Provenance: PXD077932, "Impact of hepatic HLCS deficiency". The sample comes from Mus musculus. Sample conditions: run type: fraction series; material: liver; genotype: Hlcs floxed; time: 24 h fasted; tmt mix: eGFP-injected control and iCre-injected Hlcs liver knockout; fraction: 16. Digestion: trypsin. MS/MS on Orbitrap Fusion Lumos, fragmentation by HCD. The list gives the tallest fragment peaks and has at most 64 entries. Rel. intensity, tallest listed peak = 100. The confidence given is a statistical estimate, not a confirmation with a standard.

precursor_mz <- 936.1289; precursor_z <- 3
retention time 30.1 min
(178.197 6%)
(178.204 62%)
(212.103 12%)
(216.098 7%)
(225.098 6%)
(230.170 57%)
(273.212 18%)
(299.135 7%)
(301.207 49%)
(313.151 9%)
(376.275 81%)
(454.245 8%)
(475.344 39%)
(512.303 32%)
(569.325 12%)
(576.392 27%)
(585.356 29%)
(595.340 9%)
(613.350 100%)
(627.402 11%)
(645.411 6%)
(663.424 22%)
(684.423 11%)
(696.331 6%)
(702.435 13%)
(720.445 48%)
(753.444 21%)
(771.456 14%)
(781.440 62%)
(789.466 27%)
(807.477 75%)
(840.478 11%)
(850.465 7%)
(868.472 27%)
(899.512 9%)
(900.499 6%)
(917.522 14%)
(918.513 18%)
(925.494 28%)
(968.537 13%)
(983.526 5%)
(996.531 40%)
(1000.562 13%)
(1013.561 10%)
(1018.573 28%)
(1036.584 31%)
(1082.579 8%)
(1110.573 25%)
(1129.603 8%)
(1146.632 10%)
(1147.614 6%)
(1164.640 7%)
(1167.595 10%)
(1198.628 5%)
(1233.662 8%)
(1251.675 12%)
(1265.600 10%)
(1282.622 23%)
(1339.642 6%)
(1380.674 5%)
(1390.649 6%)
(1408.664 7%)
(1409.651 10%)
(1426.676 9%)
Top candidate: unidentified